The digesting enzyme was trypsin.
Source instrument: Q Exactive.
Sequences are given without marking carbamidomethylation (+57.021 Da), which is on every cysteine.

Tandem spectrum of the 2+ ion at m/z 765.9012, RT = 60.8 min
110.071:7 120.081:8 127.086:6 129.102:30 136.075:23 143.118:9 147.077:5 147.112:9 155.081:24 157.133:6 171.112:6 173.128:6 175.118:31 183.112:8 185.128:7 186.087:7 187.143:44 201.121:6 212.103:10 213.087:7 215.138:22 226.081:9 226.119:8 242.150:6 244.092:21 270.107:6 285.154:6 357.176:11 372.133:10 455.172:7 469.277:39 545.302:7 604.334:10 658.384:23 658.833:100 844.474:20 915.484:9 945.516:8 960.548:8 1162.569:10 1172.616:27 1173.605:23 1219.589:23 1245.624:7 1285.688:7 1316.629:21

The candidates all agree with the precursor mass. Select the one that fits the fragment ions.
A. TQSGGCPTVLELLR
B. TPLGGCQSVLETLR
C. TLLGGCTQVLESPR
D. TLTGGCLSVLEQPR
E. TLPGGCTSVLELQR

Best fit: E
Count of matched b and y ions: 1 for A, 3 for B, 4 for C, 3 for D and 8 for E.

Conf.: confident, 99%
Assigned peaks:
mz,ion
175.12,y1
187.14,a2
212.10,internal-PGG
215.14,b2
372.13,internal-PGGC
545.30,y4
658.38,y5
658.83,y12^2+
844.47,y7
945.52,y8
1162.57,y10
1219.59,y11